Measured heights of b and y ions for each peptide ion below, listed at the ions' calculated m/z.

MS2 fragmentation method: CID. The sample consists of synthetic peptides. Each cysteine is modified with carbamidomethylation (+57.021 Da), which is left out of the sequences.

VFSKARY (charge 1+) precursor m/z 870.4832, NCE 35
334.176 5 b3
338.182 4 y2
409.219 4 y3
462.271 10 b4
533.308 19 b5
537.314 9 y4
624.346 11 y5
689.409 100 b6
771.415 2 y6

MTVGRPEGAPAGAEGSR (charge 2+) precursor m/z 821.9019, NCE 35
319.172 13 y3
519.252 1 y5
545.286 25 b5
549.762 2 y12^2
576.274 4 y6
598.298 1 b13^2
627.813 2 y13^2
642.339 1 b6
647.311 3 y7
656.324 3 y14^2
705.858 3 y15^2
744.363 25 y8
756.382 2 y16^2
771.382 40 b7
815.401 4 y9
828.403 2 b8
872.422 55 y10
899.440 21 b9
996.493 2 b10
1001.465 3 y11
1067.530 8 b11
1098.517 100 y12
1124.552 5 b12
1195.589 9 b13
1324.631 37 b14
1381.653 3 b15
1468.685 8 b16

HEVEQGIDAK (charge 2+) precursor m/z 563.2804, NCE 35
218.150 42 y2
267.109 51 b2
316.174 1 y6^2
333.177 13 y3
340.654 1 b6^2
366.177 10 b3
397.196 3 b7^2
454.709 5 b8^2
490.228 4 b9^2
495.220 16 b4
503.282 10 y5
623.278 9 b5
631.341 8 y6
680.300 8 b6
760.384 23 y7
793.384 9 b7
859.452 100 y8
908.411 69 b8
979.448 14 b9
988.495 34 y9